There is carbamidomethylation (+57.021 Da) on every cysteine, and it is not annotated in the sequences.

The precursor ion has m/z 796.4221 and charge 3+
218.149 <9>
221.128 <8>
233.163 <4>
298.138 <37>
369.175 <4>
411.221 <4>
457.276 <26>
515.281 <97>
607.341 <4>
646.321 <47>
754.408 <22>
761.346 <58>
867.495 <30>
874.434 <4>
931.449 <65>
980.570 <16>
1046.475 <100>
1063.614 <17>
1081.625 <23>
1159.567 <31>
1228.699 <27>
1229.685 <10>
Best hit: GKGITPEALLTFIDGLDMPAEAK [99%]
Modifications: none
Elemental formula: C107H175N25O34S
Cleavages seen: 13 of 22
Protein match: Adenylosuccinate lyase (purB, Q88FR7)
Location: 412-434
Neutral mass: 2386.244 Da
Residues the ladder does not order: G1-T5, P6-A8, P19-E21, A22-K23
Peaks accounted for: y2 = 218.149, internal PEA = 298.138, internal PAEA = 369.175, internal PEAL = 411.221, b5 = 457.276, y5 = 515.281, y6 = 646.321, b8 = 754.408, y7 = 761.346, b9 = 867.495, y8 = 874.434, y9 = 931.449, b10 = 980.570, y10 = 1046.475, b11-H2O = 1063.614, b11 = 1081.625, y11 = 1159.567, b12 = 1228.699

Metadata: Material from Pseudomonas putida KT2440 was analysed. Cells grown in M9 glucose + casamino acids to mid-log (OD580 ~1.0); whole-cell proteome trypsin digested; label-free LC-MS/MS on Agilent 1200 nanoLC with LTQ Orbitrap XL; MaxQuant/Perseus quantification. Enzyme: trypsin. The mass spectrometer was LTQ Orbitrap XL.